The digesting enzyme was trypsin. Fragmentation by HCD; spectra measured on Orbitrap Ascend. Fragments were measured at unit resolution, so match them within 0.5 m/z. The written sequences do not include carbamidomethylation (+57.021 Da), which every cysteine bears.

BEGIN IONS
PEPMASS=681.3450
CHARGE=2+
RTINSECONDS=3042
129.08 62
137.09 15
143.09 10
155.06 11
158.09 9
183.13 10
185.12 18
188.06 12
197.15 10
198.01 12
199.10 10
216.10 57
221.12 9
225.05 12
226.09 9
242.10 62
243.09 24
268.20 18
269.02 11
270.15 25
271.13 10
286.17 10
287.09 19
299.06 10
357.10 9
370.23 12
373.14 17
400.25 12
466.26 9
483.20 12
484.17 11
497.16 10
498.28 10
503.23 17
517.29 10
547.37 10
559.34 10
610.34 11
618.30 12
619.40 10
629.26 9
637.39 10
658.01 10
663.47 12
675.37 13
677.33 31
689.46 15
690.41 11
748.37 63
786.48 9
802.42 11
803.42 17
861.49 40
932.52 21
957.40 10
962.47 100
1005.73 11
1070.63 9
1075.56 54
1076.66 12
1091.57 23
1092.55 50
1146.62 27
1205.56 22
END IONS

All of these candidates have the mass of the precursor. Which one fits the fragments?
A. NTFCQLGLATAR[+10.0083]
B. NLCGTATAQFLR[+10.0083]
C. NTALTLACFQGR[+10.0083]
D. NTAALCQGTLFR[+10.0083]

It is C, NTALTLACFQGR[+10.0083].

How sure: secure, 99%
Annotation: 185.12 (y1) | 188.06 (a2) | 198.01 (b2-H2O) | 216.10 (b2) | 242.10 (y2) | 270.15 (b3-NH3) | 287.09 (b3) | 370.23 (y3) | 400.25 (b4) | 483.20 (b5-H2O) | 517.29 (y4) | 677.33 (y5) | 748.37 (y6) | 861.49 (y7) | 962.47 (y8) | 1075.56 (y9) | 1076.66 (y9 isotope) | 1092.55 (a10) | 1146.62 (y10)